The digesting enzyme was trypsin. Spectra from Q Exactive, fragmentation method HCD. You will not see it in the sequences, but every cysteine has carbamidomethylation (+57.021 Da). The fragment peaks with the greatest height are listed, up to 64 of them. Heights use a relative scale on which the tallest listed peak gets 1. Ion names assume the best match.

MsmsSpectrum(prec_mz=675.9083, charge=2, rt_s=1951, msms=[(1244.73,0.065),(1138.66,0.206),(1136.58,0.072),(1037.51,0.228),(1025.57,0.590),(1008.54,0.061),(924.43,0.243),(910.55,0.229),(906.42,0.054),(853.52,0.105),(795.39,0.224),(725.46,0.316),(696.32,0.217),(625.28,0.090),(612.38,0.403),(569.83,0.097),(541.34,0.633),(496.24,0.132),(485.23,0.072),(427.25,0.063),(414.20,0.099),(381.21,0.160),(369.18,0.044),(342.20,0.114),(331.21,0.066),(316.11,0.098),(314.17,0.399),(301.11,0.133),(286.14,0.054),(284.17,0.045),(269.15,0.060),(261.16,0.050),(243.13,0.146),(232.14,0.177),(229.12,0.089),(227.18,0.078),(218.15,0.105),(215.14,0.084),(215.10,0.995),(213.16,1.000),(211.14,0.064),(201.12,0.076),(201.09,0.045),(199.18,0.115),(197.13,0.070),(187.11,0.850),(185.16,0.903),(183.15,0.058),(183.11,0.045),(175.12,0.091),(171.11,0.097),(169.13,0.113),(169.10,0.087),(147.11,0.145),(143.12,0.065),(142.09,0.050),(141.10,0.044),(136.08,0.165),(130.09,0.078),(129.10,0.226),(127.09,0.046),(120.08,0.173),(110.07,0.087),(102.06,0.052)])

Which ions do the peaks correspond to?
213.16 is b2, 185.16 is a2, 541.34 is y5, 1025.57 is y10, 612.38 is y6, 725.46 is y7, 910.55 is y9, 1138.66 is y11, 232.14 is y2, 301.11 is int N[Deamidated]GQ, 199.18 is int LL-CO, 342.20 is int LLN[Deamidated], 853.52 is y8, 414.20 is int LN[Deamidated]GQ, 569.83 is y11(2+), 175.12 is y1, 229.12 is int LN[Deamidated], 169.10 is int AP, 227.18 is int LL, 201.12 is int LN[Deamidated]-CO, 331.21 is y3, 211.14 is int PI, 1008.54 is y10-NH3, 183.15 is int PI-CO, 286.14 is int LN[Deamidated]G, 141.10 is int AP-CO

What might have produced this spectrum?
1. VLLN[Deamidated]GQLAPIVGR	confident, 99%

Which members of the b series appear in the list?
b2.